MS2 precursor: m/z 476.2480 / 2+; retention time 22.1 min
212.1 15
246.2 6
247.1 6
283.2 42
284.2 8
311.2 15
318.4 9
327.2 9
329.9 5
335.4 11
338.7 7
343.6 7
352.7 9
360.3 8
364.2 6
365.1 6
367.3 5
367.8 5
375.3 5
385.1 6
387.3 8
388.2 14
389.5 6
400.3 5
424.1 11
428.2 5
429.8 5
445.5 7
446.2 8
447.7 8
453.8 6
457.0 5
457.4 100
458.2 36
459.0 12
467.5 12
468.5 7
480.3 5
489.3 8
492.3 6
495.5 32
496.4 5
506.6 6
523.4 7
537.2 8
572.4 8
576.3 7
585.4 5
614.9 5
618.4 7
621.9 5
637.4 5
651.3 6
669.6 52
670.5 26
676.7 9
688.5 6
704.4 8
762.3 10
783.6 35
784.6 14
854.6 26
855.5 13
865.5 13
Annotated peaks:
360.3: y3
457.4: y4
572.4: y5
669.6: y6
335.4: y6^2+
783.6: y7
854.6: y8
283.2: b3
495.5: b5
688.5: b7-H2O
467.5: prec-H2O^2+
458.2: y4 M+1
496.4: b5 M+1
670.5: y6 M+1
784.6: y7 M+1
855.5: y8 M+1
Likeliest peptide: PANPDPNVK
Chance of being right: 99%
Modified residues: none; Chemical formula: C41H66N12O14; Precursor error: -0.7 ppm; Matched intensity: 55%; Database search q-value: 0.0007; Precursor neutral mass: 950.481 Da; Termini: one end was not made by the enzyme

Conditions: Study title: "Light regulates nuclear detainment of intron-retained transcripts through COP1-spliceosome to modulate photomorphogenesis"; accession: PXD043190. The biological source of the sample is Arabidopsis thaliana. Sample conditions: genotype: DCS4 overexpression (Flag tag); treatment: immunoprecipitation bait DCS4 (Flag tag). Digestion enzyme: trypsin. Note that the data were acquired on Orbitrap Fusion with HCD fragmentation. Expect fragment mass errors of up to 0.5 m/z.